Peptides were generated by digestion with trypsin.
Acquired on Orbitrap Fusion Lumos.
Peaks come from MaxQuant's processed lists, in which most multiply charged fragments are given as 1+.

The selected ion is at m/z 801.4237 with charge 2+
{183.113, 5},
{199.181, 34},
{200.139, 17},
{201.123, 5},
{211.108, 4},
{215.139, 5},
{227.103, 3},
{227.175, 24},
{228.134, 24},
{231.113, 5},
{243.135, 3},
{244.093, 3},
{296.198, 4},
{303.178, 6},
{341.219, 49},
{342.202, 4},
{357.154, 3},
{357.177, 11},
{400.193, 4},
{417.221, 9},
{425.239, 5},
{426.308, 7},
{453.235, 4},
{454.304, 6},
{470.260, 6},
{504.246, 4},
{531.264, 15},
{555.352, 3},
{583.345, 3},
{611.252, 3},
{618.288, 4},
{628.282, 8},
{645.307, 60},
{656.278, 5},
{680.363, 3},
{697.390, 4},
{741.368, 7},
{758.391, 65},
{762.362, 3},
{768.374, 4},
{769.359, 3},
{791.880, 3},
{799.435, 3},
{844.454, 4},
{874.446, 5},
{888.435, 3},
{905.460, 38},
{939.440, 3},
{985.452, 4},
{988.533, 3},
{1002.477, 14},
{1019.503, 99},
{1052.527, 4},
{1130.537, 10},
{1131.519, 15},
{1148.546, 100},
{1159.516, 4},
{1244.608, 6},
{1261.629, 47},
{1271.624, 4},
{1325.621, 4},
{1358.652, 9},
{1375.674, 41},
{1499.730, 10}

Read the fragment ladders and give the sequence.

Precursor: m/z 801.4237; charge: 2+; neutral mass: 1600.833 Da.

Take water plus a proton (19.018) as the start and read the y series from the C-terminus:
y2 303.178: +284.160 = a gap that could be Q + R
y3 417.221: +114.043 = N
y4 531.264: +114.043 = N
y5 645.307: +114.043 = N
y6 758.391: +113.084 = L/I
y7 905.460: +147.069 = F
y8 1019.503: +114.043 = N
y9 1148.546: +129.043 = E
y10 1261.629: +113.083 = L/I
y11 1375.674: +114.045 = N
From the final y ion to the whole peptide (MH+): 226.17 = a mass that would fit L/I + L/I

The b series is read from the N-terminus and starts from a proton (1.007):
b2 227.175: +226.168 = a mass that would fit L/I + L/I
b3 341.219: +114.044 = N
b4 454.304: +113.085 = L/I
b5 583.345: +129.041 = E
b6 697.390: +114.045 = N
b7 844.454: +147.064 = F

These singly charged ions give only part of the sequence: (226.168 Da)NLENFLNNN(284.160 Da). L is written for L/I.

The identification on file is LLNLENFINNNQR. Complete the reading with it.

LL accounts for the 226.168 gap (calc. 226.168).
QR accounts for the 284.160 gap (calc. 284.160).
The peptide's calculated mass is 1600.832 Da.

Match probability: 0.99
Ions assigned: 1148.55 y9 | 1019.50 y8 | 758.39 y6 | 645.31 y5 | 341.22 b3 | 1261.63 y10 | 1375.67 y11 | 905.46 y7 | 199.18 a2 | 227.18 b2 | 228.13 int(LN) | 200.14 int(LN-CO) | 1131.52 y9-NH3 | 531.26 y4 | 1002.48 y8-NH3 | 357.18 int(NLE) | 1130.54 y9-H2O | 1358.65 y11-NH3 | 417.22 y3 | 628.28 y5-NH3 | 741.37 y6-NH3 | 426.31 a4 | 454.30 b4 | 303.18 y2 | 470.26 int(LNLE) | 1244.61 y10-NH3 | 215.14 int(LE-CO) | 400.19 y3-NH3 | 504.25 int(LENF) | 844.45 b7 | 697.39 b6 | 453.24 y7++ | 243.14 int(LE) | 357.15 int(NNQ) | 888.44 y7-NH3 | 555.35 a5 | 244.09 int(EN) | 680.36 b6-NH3 | 583.35 b5